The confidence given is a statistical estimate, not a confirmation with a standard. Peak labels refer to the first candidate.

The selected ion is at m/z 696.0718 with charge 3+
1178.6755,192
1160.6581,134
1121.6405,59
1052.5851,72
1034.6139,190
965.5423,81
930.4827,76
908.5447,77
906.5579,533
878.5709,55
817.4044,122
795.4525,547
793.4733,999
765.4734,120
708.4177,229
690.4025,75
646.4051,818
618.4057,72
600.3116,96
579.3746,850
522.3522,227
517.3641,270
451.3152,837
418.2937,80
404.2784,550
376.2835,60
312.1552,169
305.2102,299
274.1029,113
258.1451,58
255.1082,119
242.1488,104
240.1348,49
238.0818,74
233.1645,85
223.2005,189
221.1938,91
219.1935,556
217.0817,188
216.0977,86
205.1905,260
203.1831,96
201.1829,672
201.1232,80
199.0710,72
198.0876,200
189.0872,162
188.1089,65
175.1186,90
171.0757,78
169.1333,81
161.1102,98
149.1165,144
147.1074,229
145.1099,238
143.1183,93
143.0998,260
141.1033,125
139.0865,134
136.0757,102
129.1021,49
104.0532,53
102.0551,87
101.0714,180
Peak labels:
m/z 793.4733: b4
m/z 579.3746: y3
m/z 451.3152: y1
m/z 646.4051: b3
m/z 404.2784: b1
m/z 795.4525: y5
m/z 906.5579: b5
m/z 305.2102: intact tag
m/z 517.3641: b2
m/z 708.4177: y4
m/z 522.3522: y2
m/z 198.0876: int QS-H2O
m/z 1178.6755: b8
m/z 1034.6139: b6
m/z 217.0817: int SE
m/z 101.0714: Imm-Q
m/z 189.0872: int SE-CO
m/z 1160.6581: b8-H2O
m/z 765.4734: a4
m/z 274.1029: int SEG
m/z 242.1488: int IQ
m/z 102.0551: Imm-E
m/z 216.0977: int QS
m/z 965.5423: y7
m/z 201.1232: int IS
m/z 690.4025: p-NH3+++
m/z 199.0710: int SE-H2O
m/z 618.4057: a3
m/z 1052.5851: y8
m/z 376.2835: a1
m/z 1121.6405: b7
m/z 258.1451: int SGI
m/z 240.1348: int SGI-H2O
Candidate: [iTRAQ8plex]-VLEFIQSGISEGAK[iTRAQ8plex]
Confidence in the match: 99%
Runners-up: none found
Mods: an iTRAQ 8-plex tag on the N-terminus and an iTRAQ 8-plex tag on K14
Monoisotopic mass: 2085.1931 Da
Order not fixed by the main ion series: none

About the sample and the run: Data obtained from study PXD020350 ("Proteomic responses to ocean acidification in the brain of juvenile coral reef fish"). Source species: Acanthochromis polyacanthus. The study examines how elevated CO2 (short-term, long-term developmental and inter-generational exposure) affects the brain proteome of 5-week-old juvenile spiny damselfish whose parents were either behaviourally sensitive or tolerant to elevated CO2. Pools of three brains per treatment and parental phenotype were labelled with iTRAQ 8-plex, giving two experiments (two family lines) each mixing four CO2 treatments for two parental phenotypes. Sample details: material: whole brain; time: juvenile, 5 weeks old; extract: protein, tryptic peptides, SCX fractionated; mixed channels: control and elevated CO2 (short-term, long-term, inter-generational) for sensitive and tolerant parental phenotypes. The protease here was trypsin. Acquisition instrument: Q Exactive HF.